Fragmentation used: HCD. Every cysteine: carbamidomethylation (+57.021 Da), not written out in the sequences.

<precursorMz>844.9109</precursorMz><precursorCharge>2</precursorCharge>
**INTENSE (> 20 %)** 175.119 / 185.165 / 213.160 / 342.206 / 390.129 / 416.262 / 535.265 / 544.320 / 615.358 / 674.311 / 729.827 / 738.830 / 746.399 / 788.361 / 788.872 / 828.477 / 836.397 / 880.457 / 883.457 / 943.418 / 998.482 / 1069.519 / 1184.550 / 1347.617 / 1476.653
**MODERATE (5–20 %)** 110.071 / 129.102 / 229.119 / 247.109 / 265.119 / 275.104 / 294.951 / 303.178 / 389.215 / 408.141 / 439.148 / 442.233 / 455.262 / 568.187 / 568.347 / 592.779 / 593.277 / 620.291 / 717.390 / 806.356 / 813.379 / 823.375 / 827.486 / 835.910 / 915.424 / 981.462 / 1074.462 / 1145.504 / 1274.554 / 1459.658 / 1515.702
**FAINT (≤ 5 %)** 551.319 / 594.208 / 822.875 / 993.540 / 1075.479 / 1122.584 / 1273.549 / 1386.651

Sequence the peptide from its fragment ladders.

Precursor m/z 844.9109, charge 2+, neutral mass 1687.807 Da.

y series read C-terminus first; origin at water plus a proton (19.018):
y1 175.119: +156.101 = R
y2 303.178: +128.059 = Q
y3 416.262: +113.084 = L/I
y4 544.320: +128.058 = Q
y5 615.358: +71.038 = A
y6 746.399: +131.041 = M
y7 883.457: +137.058 = H
y8 998.482: +115.025 = D
y9 1069.519: +71.037 = A
y10 1184.550: +115.031 = D
y11 1347.617: +163.067 = Y
y12 1476.653: +129.036 = E
The last y ion falls 212.16 short of MH+, which corresponds to possibly L/I + V (order not shown)

b series read N-terminus first; origin at a proton (1.007):
b2 213.160: +212.153 = possibly L/I + V (order not shown)
b3 342.206: +129.046 = E
b5 620.291: +278.085 = possibly D + Y, or M + M(+15.99) (order not shown)
b 806.356: +186.065 = possibly W, or A + D, or E + G (order not shown)
b 943.418: +137.062 = H
b 1074.462: +131.044 = M
b 1145.504: +71.042 = A
b 1273.549: +128.045 = Q
b 1386.651: +113.102 = L/I
Beyond the last b ion, up to the whole peptide (MH+, less water): 284.15 = possibly Q + R (order not shown)

Result: {212.153}EYDADHMAQLQR, incomplete where a mass is shown. Leu and Ile weigh the same, so both are written L.

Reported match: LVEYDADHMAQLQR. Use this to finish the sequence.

LV accounts for the 212.153 gap (calc. 212.152).
Peptide mass: 1687.799 Da (calculated).

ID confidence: confident
Fragment ions: imm. H = 110.071, y(1) = 175.119, a(2) = 185.165, b(2) = 213.160, internal VE = 229.119, y(2) = 303.178, b(3) = 342.206, internal EYD-H2O = 390.129, internal EYD = 408.141, y(3) = 416.262, y(7)++ = 442.233, y(9)++ = 535.265, y(4) = 544.320, y(10)++ = 592.779, y(10)++ iso1 = 593.277, y(5) = 615.358, b(5) = 620.291, y(11)++ = 674.311, y(12)-H2O++ = 729.827, y(12)++ = 738.830, y(6) = 746.399, y(13)++ = 788.361, b(7) = 806.356, prec-H2O++ = 835.910, prec-NH3++ = 836.397, y(7) = 883.457, a(8) = 915.424, b(8) = 943.418, y(8)-NH3 = 981.462, y(8) = 998.482, y(9) = 1069.519, b(9) = 1074.462, b(10) = 1145.504, y(10) = 1184.550, b(11) = 1273.549, b(11) iso1 = 1274.554, y(11) = 1347.617, b(12) = 1386.651, y(12) = 1476.653